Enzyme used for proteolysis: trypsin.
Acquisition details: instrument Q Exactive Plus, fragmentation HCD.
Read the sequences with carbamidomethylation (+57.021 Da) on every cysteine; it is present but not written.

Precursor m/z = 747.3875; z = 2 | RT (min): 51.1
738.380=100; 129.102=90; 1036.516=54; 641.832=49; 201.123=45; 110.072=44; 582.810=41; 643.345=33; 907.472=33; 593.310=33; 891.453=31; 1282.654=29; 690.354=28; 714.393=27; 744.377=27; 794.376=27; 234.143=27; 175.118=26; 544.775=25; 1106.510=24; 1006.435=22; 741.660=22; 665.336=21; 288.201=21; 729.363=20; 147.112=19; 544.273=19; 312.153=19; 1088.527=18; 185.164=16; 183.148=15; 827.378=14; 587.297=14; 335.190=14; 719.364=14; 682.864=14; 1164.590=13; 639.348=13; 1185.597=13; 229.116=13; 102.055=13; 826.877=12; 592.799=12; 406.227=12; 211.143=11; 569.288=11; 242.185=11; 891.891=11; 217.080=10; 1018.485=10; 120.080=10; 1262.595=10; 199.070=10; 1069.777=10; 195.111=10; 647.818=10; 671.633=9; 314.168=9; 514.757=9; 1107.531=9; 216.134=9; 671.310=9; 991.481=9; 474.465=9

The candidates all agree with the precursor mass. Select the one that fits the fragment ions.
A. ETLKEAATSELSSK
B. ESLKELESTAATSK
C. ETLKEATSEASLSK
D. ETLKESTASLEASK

ESLKELESTAATSK (B). Match counts for b and y ions: 4 for A, 16 for B, 3 for C and 3 for D.

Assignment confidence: 0.99
Identified fragments:
a1	102.055
y1-H2O	129.102
y1	147.112
b2-H2O	199.070
y2-H2O	216.134
b2	217.080
y2	234.143
b3-H2O	312.153
y3	335.190
y4	406.227
b10²⁺	544.775
b5-H2O	569.288
y11²⁺	582.810
b5	587.297
y12²⁺	639.348
y7	665.336
y13²⁺	682.864
precursor-H2O²⁺	738.380
y8	794.376
y9	907.472
y10-H2O	1018.485
y10	1036.516
b10	1088.527
y11	1164.590